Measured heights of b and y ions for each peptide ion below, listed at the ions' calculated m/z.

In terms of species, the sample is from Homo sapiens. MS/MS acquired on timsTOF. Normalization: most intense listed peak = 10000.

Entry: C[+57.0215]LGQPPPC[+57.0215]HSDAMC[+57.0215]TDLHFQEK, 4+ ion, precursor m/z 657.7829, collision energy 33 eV
274.122/4119 [b2]; 331.143/4902 [b3]; 401.216/6602 [y6++]; 459.202/5161 [b4]; 551.282/5034 [y4];
625.258/9736 [b11++]; 653.308/9609 [b6]; 688.341/2222 [y5]; 690.308/5229 [y11++]; 726.297/3726 [b13++];
747.821/4380 [y12++]; 801.425/4248 [y6]; 859.867/6602 [y14++]; 916.452/5884 [y7]; 939.882/4902 [y15++];
988.408/10000 [y16++]; 1017.500/2484 [y8]; 1036.935/8887 [y17++]; 1085.461/4248 [y18++]; 1177.531/3398 [y9]

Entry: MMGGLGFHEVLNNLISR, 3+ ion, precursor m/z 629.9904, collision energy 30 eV
263.088/5698 [b2]; 488.319/3987 [y4]; 597.833/4114 [y10++]; 671.367/10000 [y11++]; 699.878/4873 [y12++];
716.405/2659 [y6]; 784.931/8228 [y14++]; 813.442/8291 [y15++]; 813.910/6772 [b15++]; 829.489/2659 [y7];
878.962/3418 [y16++]; 928.557/5947 [y8]; 1057.600/4495 [y9]; 1172.559/2786 [b11]; 1194.659/4241 [y10];
1286.602/3291 [b12]

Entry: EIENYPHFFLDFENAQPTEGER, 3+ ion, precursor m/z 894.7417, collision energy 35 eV
304.162/1738 [y2]; 344.667/5977 [y6++]; 361.183/1619 [y3]; 372.177/1548 [b3]; 408.696/2333 [y7++];
444.215/2739 [y8++]; 486.219/2095 [b4]; 490.226/1285 [y4]; 501.236/2881 [y9++]; 565.757/2881 [y10++];
589.269/3572 [b9++]; 591.273/1476 [y5]; 639.292/833 [y11++]; 649.283/928 [b5]; 688.326/10000 [y6];
703.325/4048 [b11++]; 746.336/905 [b6]; 753.347/1643 [y13++]; 776.859/1666 [b12++]; 816.385/1929 [y7];
841.380/2214 [b13++]; 883.394/2167 [b7]; 887.422/1357 [y8]; 898.402/1929 [b14++]; 900.415/2500 [y15++];
933.920/4404 [b15++]; 997.950/2000 [b16++]; 1001.465/2095 [y9]; 1017.471/2380 [y17++]; 1030.463/1310 [b8];
1046.476/1952 [b17++]; 1097.000/809 [b18++]; 1099.003/1476 [y18++]; 1130.507/1952 [y10]; 1156.024/1976 [y19++];
1177.531/1786 [b9]; 1190.032/2024 [b20++]; 1220.546/2119 [y20++]; 1277.576/1500 [y11]; 1290.615/1262 [b10];
1392.603/1786 [y12]; 1405.642/2595 [b11]; 1505.687/1285 [y13]; 1552.711/762 [b12]; 1681.753/762 [b13]

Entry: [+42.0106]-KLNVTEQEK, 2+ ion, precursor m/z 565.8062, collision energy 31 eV
284.197/7402 [b2]; 398.240/9424 [b3]; 404.214/10000 [y3]; 497.308/5674 [b4]; 533.257/3750 [y4];
598.356/7212 [b5]; 634.304/4136 [y5]; 727.398/2886 [b6]; 733.373/5674 [y6]; 847.416/6440 [y7];
855.457/3557 [b7]; 960.500/6250 [y8]; 984.500/4326 [b8]

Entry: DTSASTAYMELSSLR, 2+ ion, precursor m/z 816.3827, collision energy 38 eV
217.082/3652 [b2]; 288.203/1826 [y2]; 304.114/2292 [b3]; 375.151/2632 [b4]; 375.235/2632 [y3];
462.183/3142 [b5]; 462.267/1953 [y4]; 563.231/1125 [b6]; 575.351/1635 [y5]; 634.268/2314 [b7];
704.394/4670 [y6]; 797.331/892 [b8]; 835.434/2888 [y7]; 928.372/1381 [b9]; 998.498/10000 [y8];
1057.414/3589 [b10]; 1069.535/2441 [y9]; 1170.498/913 [b11]; 1170.582/2208 [y10]; 1257.530/955 [b12];
1257.614/934 [y11]; 1328.651/1040 [y12]; 1415.683/828 [y13]

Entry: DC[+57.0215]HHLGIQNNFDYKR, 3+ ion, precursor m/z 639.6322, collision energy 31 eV
276.065/2252 [b2]; 360.648/6211 [b6++]; 364.690/5879 [y5++]; 413.124/4285 [b3]; 421.711/8955 [y6++];
466.277/2362 [y3]; 478.733/5166 [y7++]; 481.219/3845 [b8++]; 538.241/4780 [b9++]; 542.762/3682 [y8++];
550.183/5000 [b4]; 581.304/4285 [y4]; 595.262/4504 [b10++]; 599.304/6152 [y9++]; 627.815/5991 [y10++];
663.267/4341 [b5]; 684.357/5659 [y11++]; 720.288/10000 [b6]; 726.310/5713 [b12++]; 728.373/3682 [y5];
752.886/3352 [y12++]; 833.372/8296 [b7]; 842.416/4341 [y6]; 956.458/5220 [y7]; 961.431/3022 [b8];
1075.474/2032 [b9]; 1084.517/5605 [y8]